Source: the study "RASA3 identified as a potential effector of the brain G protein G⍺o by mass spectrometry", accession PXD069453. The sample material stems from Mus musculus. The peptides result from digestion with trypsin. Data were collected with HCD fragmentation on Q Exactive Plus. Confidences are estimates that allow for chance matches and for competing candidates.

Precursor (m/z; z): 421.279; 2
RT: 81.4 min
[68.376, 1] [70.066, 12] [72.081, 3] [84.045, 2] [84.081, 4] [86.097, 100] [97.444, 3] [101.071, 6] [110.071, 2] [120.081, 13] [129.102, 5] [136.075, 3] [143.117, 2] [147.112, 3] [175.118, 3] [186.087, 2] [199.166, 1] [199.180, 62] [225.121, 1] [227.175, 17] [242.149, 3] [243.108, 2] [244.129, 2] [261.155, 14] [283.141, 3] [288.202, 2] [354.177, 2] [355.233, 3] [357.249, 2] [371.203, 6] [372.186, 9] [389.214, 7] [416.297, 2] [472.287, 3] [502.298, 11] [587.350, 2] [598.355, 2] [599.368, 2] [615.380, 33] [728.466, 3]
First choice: LILLQNK [low, 50%] / ILILQNK [low, 50%]
Fragment matches, taking the likeliest candidate: Q-NH3 immonium = 84.045 | K-NH3 immonium = 84.081 | L/I immonium = 86.097 | Q immonium = 101.071 | y_1-H2O+ = 129.102 | y_1+ = 147.112 | a_2+ = 199.180 | b_2+ = 227.175 | internal LQ = 242.149 | internal QN = 243.108 | y_2-NH3+ = 244.129 | y_2+ = 261.155 | internal LLQ = 355.233 | y_3-H2O+ = 371.203 | y_3-NH3+ = 372.186 | y_3+ = 389.214 | y_4+ = 502.298 | y_5-NH3+ = 598.355 | y_5+ = 615.380 | y_6+ = 728.466